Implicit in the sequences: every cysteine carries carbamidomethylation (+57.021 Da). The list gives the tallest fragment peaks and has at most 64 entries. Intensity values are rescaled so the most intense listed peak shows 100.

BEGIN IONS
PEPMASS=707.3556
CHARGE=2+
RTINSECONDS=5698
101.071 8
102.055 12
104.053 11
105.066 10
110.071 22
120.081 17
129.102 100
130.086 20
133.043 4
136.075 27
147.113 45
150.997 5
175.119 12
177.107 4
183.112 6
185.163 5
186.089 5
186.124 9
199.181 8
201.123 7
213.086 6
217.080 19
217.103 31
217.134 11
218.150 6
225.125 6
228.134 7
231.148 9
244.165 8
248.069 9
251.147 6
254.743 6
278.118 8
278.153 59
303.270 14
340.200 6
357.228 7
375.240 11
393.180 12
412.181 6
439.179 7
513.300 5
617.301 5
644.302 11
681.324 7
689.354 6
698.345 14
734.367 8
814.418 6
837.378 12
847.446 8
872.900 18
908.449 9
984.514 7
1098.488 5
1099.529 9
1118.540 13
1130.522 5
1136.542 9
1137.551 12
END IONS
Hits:
1) EGKDHLDLLDMK - very strong, 99%
Calculated mass: 1412.6970 Da
Mass error: -0.2 ppm
Matched intensity: 50%
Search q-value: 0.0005
Fragment annotation: {"y1-H2O+": 129.10, "y2+": 278.15, "y1+": 147.11, "imm. H": 110.07, "y1-NH3+": 130.09, "p-H2O++": 698.35, "b10-H2O+": 1118.54, "y3+": 393.18, "b10+ isotope": 1137.55, "a1+": 102.06, "imm. M": 104.05, "b10+": 1136.54, "b8+": 908.45, "y9+": 1099.53, "y6+": 734.37, "y7+": 847.45, "y8+": 984.51, "b4-H2O+": 412.18}

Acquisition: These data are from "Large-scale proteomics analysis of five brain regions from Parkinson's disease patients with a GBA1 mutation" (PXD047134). Taxonomy: Homo sapiens. Conditions of this sample: material: brain tissue; clinical group: control. Protease for the digest: trypsin. MS/MS on Q Exactive HF, fragmentation by HCD.